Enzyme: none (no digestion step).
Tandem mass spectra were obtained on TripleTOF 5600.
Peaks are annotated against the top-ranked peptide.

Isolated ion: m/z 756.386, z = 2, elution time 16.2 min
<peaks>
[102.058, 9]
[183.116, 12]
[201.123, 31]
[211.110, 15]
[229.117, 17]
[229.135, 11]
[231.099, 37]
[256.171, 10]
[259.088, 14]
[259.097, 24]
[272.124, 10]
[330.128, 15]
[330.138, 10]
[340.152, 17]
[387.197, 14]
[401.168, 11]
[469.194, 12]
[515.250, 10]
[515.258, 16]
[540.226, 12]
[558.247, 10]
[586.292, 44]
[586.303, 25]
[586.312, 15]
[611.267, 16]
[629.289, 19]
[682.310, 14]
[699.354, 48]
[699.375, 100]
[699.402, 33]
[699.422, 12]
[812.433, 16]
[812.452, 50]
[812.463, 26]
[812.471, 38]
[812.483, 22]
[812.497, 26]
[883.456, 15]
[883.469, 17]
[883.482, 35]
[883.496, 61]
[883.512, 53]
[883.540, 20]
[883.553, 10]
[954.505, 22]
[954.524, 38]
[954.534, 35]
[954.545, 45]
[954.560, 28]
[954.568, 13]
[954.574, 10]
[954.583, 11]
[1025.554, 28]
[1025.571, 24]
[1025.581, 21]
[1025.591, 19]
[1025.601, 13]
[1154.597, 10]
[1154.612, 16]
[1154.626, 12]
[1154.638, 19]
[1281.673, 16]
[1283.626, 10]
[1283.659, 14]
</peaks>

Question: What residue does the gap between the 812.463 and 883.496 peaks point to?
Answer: Subtraction gives 71.033, which matches the residue mass of alanine (A) (71.037).

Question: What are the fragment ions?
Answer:
231.10 → y2
387.20 → y3
515.26 → y4
586.29 → y5
699.38 → y6
812.46 → y7
883.50 → y8
954.53 → y9
1025.57 → y10
1154.61 → y11
1283.66 → y12
229.12 → b2
558.25 → b5
1281.67 → b12
211.11 → b2-H2O
340.15 → b3-H2O
469.19 → b4-H2O
540.23 → b5-H2O
611.27 → b6-H2O
682.31 → b7-H2O
201.12 → a2
272.12 → internal EAA
330.13 → internal EEA
401.17 → internal EEAA

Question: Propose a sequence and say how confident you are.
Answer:
- EVEEAAAIIAQRPD | very strong, 99%